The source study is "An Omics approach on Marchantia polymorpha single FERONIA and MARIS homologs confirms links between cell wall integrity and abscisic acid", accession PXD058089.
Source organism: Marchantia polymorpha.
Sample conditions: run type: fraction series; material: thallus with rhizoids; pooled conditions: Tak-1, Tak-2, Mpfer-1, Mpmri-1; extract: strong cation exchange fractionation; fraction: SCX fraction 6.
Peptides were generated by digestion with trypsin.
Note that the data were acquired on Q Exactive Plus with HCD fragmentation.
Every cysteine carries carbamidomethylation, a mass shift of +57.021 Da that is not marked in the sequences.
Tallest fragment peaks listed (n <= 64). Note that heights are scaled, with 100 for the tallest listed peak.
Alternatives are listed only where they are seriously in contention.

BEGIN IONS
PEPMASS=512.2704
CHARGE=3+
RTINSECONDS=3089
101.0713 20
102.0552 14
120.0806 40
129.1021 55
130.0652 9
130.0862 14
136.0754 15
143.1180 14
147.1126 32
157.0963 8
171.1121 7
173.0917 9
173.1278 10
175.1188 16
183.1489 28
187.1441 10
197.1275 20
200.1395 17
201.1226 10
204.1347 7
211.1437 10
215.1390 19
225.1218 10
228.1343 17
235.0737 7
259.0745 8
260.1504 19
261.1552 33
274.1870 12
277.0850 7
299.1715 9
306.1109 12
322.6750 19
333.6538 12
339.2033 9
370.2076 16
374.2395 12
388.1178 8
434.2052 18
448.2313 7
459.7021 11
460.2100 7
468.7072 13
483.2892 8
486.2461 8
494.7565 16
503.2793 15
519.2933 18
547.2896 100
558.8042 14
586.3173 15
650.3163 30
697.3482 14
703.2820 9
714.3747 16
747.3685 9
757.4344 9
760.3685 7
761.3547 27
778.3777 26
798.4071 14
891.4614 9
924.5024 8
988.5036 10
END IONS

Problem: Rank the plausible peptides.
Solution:
1. KASM[Oxidation]IPLQM[Oxidation]ELGGK	very strong, 99%

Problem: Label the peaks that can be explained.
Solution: y1+ (147.1126), y2+ (204.1347), y3+ (261.1552), y4+ (374.2395), y5+ (503.2793), y6+ (650.3163), y7+ (778.3777), y8+ (891.4614), y9+ (988.5036), y9++ (494.7565), b2+ (200.1395), b4+ (434.2052), b5+ (547.2896), b6++ (322.6750), b7+ (757.4344), y1-H2O+ (129.1021), y1-NH3+ (130.0862), y6-CH4SO+ (586.3173), y7-CH4SO+ (714.3747), y7-H2O+ (760.3685), y7-NH3+ (761.3547), y9-NH3++ (486.2461), b5-CH4SO+ (483.2892), b7-H2O++ (370.2076), a5+ (519.2933), int. LG-CO (143.1180), int. LG (171.1121), int. IP-CO (183.1489), int. IP (211.1437), int. LGG (228.1343), int. SM[Oxidation] (235.0737), int. M[Oxidation]E-H2O (259.0745), int. M[Oxidation]E (277.0850), int. ASM[Oxidation] (306.1109), int. PLQ (339.2033), imm. Q (101.0713), imm. E (102.0552)

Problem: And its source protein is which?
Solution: NADP-dependent glyceraldehyde-3-phosphate dehydrogenase (AXG93_3128s1080, A0A176WFT8), residues 255 to 268 (other genes whose proteins hold it: 1).

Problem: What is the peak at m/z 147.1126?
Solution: mz=147.1126; ion=y1+; description=the last residue (K), charge 1+